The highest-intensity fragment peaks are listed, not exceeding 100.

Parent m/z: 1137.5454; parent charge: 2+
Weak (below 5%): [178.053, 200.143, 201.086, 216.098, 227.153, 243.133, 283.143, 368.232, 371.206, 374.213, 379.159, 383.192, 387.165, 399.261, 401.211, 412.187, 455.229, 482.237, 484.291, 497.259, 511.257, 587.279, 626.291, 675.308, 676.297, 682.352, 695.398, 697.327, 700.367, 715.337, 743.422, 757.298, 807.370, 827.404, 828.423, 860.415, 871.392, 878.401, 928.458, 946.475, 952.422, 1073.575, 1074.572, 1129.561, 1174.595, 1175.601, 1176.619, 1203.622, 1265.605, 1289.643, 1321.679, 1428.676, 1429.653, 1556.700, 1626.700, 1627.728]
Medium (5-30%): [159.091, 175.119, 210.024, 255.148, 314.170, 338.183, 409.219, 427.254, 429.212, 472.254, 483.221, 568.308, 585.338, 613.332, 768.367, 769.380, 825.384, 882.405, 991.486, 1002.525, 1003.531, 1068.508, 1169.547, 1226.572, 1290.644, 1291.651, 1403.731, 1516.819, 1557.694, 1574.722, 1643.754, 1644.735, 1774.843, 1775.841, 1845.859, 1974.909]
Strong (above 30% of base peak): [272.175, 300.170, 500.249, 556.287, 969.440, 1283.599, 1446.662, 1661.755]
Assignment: WLEAISQYGGTVSGGPDFAYR, very strong
Monoisotopic mass: 2273.0753 Da | Bond coverage: 18 of 20 | Organism: Pseudomonas aeruginosa | Neutral mass: 2273.076 Da | Order taken from the database: W1-L2, P16-D17
Identified fragments:
- y1 +R, 175.119
- y2 +Y, 338.183
- y3 +A, 409.219
- y4 +F, 556.287
- y6 +PD, 768.367
- y7 +G, 825.384
- y8 +G, 882.405
- y9 +S, 969.440
- y10 +V, 1068.508
- y11 +T, 1169.547
- y12 +G, 1226.572
- y13 +G, 1283.599
- y14 +Y, 1446.662
- y15 +Q, 1574.722
- y16 +S, 1661.755
- y17 +I, 1774.843
- y18 +A, 1845.859
- y19 +E, 1974.909
- b2 +WL, 300.170
- b3 +E, 429.212
- b4 +A, 500.249
- b5 +I, 613.332
- b6 +S, 700.367
- b7 +Q, 828.423
- b8 +Y, 991.486
- y7-H2O, 807.370
- y9-NH3, 952.422
- y15-H2O, 1556.700
- y15-NH3, 1557.694
- y16-H2O, 1643.754
- y16-NH3, 1644.735
- b4-H2O, 482.237
- b6-H2O, 682.352
- a2, 272.175
- a4, 472.254
- a5, 585.338
- internal EA, 201.086
- internal SQ, 216.098
- internal LE, 243.133
- internal LEA, 314.170
- internal SQY, 379.159
- internal LEAI, 427.254
- imm. W, 159.091
- y17 isotope, 1775.841

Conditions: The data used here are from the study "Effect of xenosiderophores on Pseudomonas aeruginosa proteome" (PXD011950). Biological source: Pseudomonas aeruginosa PAO1. The study asks how Pseudomonas aeruginosa changes its proteome when it senses siderophores made by other microbes (xenosiderophores). PAO1 was grown under iron starvation with or without different xenosiderophores, and cell lysates were analysed by shotgun proteomics in biological triplicates. Cells lysed by sonication; protein precipitated with ammonium acetate in methanol, reduced, alkylated and digested with trypsin; nanoLC-MS/MS on an EASY-nLC 1000 with a Q Exactive Plus, label-free shotgun proteomics. Recorded for this sample: strain: PAO1; material: cell lysate; medium: iron-starvation medium. The proteins underwent trypsin digestion.